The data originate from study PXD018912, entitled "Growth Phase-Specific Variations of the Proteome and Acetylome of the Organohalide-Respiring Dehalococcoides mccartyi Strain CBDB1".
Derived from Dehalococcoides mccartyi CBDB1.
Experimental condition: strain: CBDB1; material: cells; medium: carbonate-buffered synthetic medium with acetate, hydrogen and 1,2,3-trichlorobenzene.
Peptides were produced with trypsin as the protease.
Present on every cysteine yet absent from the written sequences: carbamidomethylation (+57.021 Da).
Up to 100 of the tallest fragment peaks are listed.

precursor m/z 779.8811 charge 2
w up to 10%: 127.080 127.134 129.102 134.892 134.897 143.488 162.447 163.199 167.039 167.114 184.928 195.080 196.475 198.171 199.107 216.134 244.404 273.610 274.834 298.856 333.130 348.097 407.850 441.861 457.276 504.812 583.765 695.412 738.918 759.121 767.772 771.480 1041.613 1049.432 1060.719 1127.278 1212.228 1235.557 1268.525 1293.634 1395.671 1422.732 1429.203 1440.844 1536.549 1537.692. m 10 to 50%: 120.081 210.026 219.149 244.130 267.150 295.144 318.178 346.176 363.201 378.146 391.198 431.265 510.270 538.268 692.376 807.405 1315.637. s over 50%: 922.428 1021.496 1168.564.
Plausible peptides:
1) SGVFFVDDNFIGNK [confident]
PTMs: none
Intensity explained: 60%
Bond coverage: 8 of 13
From protein: Radical SAM domain protein (cbdbA1210, A0A916KMX2)
Protein positions: 214-227
Measured neutral mass: 1557.748 Da
Residues the ladder does not order: S1-V3, N9-F10, G12-K14
Interpreted peaks: 1021.496: y(9), 1168.564: y(10), 922.428: y(8), 244.130: b(3), 1315.637: y(11), 318.178: y(3), 267.150: internal FF-CO, 538.268: b(5), 391.198: b(4), 295.144: internal FF, 431.265: y(4), 363.201: a(4), 692.376: y(6), 120.081: imm(F), 807.405: y(7), 510.270: a(5), 216.134: a(3), 129.102: y(1)-H2O